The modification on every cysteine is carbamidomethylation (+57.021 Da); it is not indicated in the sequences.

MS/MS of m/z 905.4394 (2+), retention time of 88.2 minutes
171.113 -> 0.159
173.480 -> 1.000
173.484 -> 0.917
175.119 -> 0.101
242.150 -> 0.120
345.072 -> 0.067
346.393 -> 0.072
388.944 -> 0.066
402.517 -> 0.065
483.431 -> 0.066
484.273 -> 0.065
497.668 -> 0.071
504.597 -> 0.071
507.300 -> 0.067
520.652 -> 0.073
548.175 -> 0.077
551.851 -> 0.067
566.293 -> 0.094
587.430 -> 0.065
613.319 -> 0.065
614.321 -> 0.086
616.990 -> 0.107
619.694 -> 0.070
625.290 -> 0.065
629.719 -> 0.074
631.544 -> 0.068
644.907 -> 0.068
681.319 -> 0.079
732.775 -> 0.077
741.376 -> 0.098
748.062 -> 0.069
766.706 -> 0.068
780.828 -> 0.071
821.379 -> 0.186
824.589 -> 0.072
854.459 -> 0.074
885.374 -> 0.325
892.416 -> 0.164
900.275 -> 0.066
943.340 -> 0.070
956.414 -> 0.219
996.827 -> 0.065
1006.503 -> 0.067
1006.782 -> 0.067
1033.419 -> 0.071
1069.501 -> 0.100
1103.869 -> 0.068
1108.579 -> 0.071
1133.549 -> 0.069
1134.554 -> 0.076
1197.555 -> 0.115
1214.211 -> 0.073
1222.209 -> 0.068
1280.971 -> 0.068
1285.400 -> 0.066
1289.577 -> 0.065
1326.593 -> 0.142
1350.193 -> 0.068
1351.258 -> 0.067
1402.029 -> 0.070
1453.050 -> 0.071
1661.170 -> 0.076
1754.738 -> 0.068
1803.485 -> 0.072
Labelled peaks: {"885.374": "y7", "956.414": "y8", "821.379": "y7-CH4SO", "892.416": "y8-CH4SO", "171.113": "b2", "1326.593": "y11", "242.150": "b3", "1197.555": "y10", "175.119": "y1", "1069.501": "y9", "741.376": "b7", "566.293": "y4", "681.319": "y5", "854.459": "b8", "484.273": "b5", "613.319": "b6"}
ID: VAALEEQLAGM(+15.99)DDYLR
Match probability: 0.99
Intensity explained: 29%
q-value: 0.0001
Organism: Chlamydomonas reinhardtii
Observed mass: 1808.864 Da
Order not fixed by the main ion series: V1-A2, L4-E5, G10-M11, D13-L15

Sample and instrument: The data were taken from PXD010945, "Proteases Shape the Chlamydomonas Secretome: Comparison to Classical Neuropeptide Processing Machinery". The sample was sourced from Chlamydomonas reinhardtii. Recorded for this sample: material: soluble secretome of mating gametes; extract: SDS-PAGE gel slice, tryptic digest. Protease used: trypsin. Spectra from Orbitrap Fusion, fragmentation method HCD.